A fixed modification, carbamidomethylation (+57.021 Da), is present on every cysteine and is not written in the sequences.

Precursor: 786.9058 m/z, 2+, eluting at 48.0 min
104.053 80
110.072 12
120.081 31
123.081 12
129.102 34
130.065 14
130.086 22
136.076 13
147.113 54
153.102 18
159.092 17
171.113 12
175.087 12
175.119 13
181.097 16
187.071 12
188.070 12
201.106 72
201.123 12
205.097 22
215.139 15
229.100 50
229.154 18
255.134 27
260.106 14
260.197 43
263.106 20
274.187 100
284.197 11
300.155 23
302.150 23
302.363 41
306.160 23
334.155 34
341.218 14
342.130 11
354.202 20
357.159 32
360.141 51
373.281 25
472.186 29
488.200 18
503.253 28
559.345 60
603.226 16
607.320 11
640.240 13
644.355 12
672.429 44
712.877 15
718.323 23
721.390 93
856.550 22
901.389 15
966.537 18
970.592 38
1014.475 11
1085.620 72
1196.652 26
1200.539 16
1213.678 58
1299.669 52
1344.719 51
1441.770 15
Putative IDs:
#1 MPMQDNALLGELLK	highly likely, 90%
Chemical formula: C68H117N17O21S2
Theoretical neutral mass: 1571.8051 Da
Mass error: -5.1 ppm
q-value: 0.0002
Source protein: ATP-dependent zinc metalloprotease FtsH (ftsH, A0AAN5T7W4)
Neutral mass: 1571.797 Da
Termini: one end was not made by the enzyme
Annotated peaks: 147.113 [y1], 260.197 [y2], 373.281 [y3], 559.345 [y5], 672.429 [y6], 856.550 [y8], 970.592 [y9], 1085.620 [y10], 1213.678 [y11], 1344.719 [y12], 1441.770 [y13], 721.390 [y13++], 229.100 [b2], 360.141 [b3], 488.200 [b4], 603.226 [b5], 901.389 [b8], 1014.475 [b9], 1200.539 [b11], 129.102 [y1-H2O], 130.086 [y1-NH3], 1196.652 [y11-NH3], 712.877 [y13-NH3++], 342.130 [b3-H2O], 201.106 [a2], 171.113 [internal-LG], 187.071 [internal-GE], 260.106 [internal-MQ], 284.197 [internal-LLG], 300.155 [internal-LGE], 357.159 [internal-PMQ], 472.186 [internal-PMQD], 104.053 [imm. M]

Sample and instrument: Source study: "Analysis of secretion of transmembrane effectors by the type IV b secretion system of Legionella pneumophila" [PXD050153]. The specimen is from Legionella pneumophila. Proteolytic enzyme: trypsin. Fragment spectra were generated by HCD and measured on Q Exactive.